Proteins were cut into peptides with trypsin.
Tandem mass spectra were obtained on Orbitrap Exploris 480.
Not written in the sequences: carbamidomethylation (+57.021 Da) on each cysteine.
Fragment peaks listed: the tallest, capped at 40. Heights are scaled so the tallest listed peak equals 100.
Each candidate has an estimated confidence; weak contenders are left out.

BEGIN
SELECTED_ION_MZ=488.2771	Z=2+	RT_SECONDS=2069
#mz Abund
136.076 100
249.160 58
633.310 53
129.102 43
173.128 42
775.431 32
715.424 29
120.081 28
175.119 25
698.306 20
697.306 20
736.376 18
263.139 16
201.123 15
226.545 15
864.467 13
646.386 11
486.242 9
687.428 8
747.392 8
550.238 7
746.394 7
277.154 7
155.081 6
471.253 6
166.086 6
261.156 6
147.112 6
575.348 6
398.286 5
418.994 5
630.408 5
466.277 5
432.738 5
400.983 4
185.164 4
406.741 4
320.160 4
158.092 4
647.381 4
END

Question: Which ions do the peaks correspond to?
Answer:
175.119,y1
575.348,y5
646.386,y6
775.431,y7
201.123,b2
158.092,y1-NH3
173.128,a2

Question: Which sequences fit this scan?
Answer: TVEASVTLR, probability 98%

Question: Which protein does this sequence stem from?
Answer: TIGR00153 family protein (Ferpe_1754, H9UE64), residues 23 to 31.

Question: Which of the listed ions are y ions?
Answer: y1, y5, y6 and y7.